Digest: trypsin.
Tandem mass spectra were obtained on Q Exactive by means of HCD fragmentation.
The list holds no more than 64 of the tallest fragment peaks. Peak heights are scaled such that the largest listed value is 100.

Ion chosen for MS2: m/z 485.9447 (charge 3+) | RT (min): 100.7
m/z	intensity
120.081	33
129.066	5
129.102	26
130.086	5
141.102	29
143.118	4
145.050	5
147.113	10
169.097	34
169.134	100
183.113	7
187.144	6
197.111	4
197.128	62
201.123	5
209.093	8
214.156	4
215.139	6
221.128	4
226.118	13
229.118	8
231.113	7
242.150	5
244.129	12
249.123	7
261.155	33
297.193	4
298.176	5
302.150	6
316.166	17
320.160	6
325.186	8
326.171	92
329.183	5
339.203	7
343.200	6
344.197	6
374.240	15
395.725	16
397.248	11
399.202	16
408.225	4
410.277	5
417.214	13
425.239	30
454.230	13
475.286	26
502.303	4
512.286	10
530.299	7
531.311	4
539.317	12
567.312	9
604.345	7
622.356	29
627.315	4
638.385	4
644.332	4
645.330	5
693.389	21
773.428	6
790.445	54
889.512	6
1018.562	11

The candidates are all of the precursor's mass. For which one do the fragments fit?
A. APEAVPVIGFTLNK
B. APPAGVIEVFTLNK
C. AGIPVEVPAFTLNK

Answer: C, AGIPVEVPAFTLNK. Looking at matched b and y ions, we get 6 for A, 6 for B and 14 for C.

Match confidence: 0.99
Explained peaks:
int(PVE): 326.171
y7: 790.445
y2: 261.155
F immonium: 120.081
int(PVEV): 425.239
y5: 622.356
y4: 475.286
y1-H2O: 129.102
y6: 693.389
int(PAF): 316.166
y7++: 395.725
y3: 374.240
int(PAFT): 417.214
a6: 539.317
y2-NH3: 244.129
y9: 1018.562
y1: 147.113
b6: 567.312
b4: 339.203
int(PAFTL): 530.299
y5-H2O: 604.345
y8: 889.512
y7-NH3: 773.428
int(AFT-H2O): 302.150
int(AFT): 320.160
y1-NH3: 130.086
b3: 242.150
b2: 129.066
int(TLN): 329.183
a3: 214.156